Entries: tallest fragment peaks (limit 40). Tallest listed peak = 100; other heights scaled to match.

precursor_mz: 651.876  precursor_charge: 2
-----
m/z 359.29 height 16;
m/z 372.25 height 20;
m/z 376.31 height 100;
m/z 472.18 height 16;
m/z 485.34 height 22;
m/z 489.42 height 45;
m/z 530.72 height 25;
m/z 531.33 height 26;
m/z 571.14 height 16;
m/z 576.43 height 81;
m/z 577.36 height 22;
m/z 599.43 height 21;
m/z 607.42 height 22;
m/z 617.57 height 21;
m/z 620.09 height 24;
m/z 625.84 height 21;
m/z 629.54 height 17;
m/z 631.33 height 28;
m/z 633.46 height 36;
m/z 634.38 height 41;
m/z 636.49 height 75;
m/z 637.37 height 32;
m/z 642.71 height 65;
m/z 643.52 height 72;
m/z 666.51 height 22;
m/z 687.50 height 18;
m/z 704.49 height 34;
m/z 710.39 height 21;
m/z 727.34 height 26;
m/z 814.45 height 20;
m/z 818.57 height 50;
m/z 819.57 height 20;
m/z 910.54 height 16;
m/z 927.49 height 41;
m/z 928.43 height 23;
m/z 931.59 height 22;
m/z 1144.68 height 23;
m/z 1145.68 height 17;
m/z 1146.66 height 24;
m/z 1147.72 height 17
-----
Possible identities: {"IEELNQSLK(tmt)": "99%"}
Mods: a TMT 6/10/11-plex tag on K9
Formula: C54[13C]4H100N13[15N]O19
Theoretical neutral mass: 1301.7394 Da
Bond coverage: 6 of 8
From protein: VPS35 endosomal protein-sorting factor-like (VPS35L, Q7Z3J2)
Location: 188-196
Species: Homo sapiens
Order taken from the database: I1-E3
Ion assignments:
376.31 y1
576.43 y3
642.71 precursor-H2O++
818.57 y5
489.42 y2
927.49 b8
704.49 y4
727.34 b6
928.43 b8 M+1
577.36 y3 M+1
931.59 y6
485.34 b4
710.39 b6-NH3
599.43 b5
372.25 b3
819.57 y5 M+1
814.45 b7
687.50 y4-NH3
910.54 b8-NH3
359.29 y1-NH3

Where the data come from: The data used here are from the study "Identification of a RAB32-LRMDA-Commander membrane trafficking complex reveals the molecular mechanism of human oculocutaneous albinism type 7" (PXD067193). The sample derives from Homo sapiens. Recorded for this sample: material: GFP-trap pulldown from cultured cells; treatment: GFP-trap pull-down; method: TMT 10plex, high-pH fractionated, SPS-MS3, Proteome Discoverer result file. Protein digestion was performed with trypsin. The peptide ions were fragmented by CID. Fragment masses are of low resolution, good to about 0.5 m/z.